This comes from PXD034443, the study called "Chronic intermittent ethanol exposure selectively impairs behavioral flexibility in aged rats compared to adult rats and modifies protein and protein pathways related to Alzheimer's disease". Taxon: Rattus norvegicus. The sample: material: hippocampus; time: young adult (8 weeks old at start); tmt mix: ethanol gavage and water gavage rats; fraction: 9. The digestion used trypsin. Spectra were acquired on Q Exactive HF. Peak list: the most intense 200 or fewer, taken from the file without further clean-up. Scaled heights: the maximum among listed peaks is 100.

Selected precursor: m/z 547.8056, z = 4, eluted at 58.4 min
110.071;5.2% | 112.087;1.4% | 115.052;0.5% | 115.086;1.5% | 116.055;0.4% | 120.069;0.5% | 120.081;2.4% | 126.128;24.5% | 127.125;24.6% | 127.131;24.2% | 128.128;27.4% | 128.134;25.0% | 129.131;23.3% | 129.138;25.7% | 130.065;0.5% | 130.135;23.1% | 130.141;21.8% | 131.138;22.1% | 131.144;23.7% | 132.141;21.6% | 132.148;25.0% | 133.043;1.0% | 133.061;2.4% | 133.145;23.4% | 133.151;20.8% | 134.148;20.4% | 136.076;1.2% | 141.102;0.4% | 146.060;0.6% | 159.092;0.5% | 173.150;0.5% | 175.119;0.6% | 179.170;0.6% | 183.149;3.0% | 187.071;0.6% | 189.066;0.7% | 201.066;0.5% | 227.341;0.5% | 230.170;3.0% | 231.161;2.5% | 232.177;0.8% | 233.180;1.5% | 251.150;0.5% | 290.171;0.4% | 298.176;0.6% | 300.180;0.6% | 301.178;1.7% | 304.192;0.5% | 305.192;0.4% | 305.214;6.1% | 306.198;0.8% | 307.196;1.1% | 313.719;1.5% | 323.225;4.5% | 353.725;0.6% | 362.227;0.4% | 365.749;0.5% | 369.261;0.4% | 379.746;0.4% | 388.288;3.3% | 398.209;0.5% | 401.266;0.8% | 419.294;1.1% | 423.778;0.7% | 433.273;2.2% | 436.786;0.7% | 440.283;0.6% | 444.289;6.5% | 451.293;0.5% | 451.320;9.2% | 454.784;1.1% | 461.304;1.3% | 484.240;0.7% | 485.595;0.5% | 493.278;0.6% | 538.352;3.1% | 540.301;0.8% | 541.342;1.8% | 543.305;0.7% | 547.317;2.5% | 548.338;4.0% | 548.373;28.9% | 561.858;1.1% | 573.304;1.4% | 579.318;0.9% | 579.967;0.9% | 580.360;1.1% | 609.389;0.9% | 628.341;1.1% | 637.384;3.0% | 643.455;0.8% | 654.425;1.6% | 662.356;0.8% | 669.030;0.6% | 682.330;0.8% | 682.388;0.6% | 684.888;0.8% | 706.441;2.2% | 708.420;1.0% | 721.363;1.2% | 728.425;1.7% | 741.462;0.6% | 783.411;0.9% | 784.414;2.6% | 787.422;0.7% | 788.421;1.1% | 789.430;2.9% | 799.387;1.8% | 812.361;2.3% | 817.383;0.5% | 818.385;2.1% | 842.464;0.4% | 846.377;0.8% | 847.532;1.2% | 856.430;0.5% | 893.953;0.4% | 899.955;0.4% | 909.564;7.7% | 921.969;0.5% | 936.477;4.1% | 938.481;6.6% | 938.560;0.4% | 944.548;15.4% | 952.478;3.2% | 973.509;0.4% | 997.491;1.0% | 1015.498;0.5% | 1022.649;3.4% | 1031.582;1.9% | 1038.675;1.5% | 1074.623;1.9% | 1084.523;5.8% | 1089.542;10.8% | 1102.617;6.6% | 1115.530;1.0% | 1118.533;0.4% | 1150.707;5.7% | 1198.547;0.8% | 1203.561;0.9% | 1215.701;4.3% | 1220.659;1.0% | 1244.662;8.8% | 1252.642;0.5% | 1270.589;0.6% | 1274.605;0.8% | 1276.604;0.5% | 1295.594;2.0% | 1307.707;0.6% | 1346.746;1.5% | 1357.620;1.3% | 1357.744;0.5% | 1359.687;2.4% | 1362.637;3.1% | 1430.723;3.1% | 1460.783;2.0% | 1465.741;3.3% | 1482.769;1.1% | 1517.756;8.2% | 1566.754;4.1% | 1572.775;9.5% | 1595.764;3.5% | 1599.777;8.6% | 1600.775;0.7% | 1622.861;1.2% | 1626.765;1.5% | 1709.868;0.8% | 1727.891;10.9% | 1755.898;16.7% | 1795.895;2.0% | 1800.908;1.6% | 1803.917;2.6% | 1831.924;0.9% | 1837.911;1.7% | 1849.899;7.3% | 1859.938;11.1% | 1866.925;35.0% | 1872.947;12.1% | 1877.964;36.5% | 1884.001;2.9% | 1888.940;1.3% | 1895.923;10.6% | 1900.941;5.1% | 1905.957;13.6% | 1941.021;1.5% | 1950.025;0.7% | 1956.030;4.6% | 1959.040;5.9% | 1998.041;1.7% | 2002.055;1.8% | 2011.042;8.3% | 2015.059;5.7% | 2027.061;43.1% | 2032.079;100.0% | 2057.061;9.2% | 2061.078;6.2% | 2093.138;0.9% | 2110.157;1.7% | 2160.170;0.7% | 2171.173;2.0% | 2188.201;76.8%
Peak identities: no assignments
Best candidate: no confident match
Precursor neutral mass: 2187.193 Da